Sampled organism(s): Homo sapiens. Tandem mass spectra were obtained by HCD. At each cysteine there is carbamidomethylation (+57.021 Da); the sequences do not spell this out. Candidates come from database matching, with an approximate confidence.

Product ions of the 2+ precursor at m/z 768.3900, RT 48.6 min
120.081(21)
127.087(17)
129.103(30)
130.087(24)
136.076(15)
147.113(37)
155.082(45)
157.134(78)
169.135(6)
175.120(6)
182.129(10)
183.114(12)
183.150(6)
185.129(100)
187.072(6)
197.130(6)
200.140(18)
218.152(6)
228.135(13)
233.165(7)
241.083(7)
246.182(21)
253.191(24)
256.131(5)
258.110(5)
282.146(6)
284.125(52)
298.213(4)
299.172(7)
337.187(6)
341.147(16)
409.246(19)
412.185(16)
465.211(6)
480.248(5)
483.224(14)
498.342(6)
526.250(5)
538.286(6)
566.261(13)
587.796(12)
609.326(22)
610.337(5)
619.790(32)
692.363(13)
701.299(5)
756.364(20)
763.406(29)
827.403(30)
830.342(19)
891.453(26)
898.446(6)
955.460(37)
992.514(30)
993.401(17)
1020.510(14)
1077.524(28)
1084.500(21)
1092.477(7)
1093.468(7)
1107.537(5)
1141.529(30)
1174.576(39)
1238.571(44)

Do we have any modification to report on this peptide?
Yes. To report: oxidation on M10.

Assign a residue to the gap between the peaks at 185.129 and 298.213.
Measured gap 113.084 versus residue mass 113.084: a match to leucine or isoleucine (L/I).

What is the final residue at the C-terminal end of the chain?
Lysine [K].

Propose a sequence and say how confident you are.
ALLPGEGAAM[+15.9949]AEYVK 90%

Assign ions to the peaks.
127.087 is internal PG-CO; 129.103 is y_1-H2O; 130.087 is y_1-NH3; 136.076 is imm Y; 147.113 is y_1; 155.082 is internal PG; 157.134 is a_2; 185.129 is b_2; 187.072 is internal GE; 246.182 is y_2; 258.110 is internal EGA; 284.125 is internal PGE; 298.213 is b_3; 341.147 is internal PGEG; 409.246 is y_3; 412.185 is internal PGEGA; 483.224 is internal PGEGAA; 538.286 is y_4; 587.796 is y_12-CH4SO(2+); 609.326 is y_5; 619.790 is y_12(2+); 692.363 is y_6-CH4SO; 756.364 is y_6; 763.406 is y_7-CH4SO; 827.403 is y_7; 898.446 is y_8; 955.460 is y_9; 1020.510 is y_10-CH4SO; 1077.524 is y_11-CH4SO; 1084.500 is y_10; 1141.529 is y_11; 1174.576 is y_12-CH4SO; 1238.571 is y_12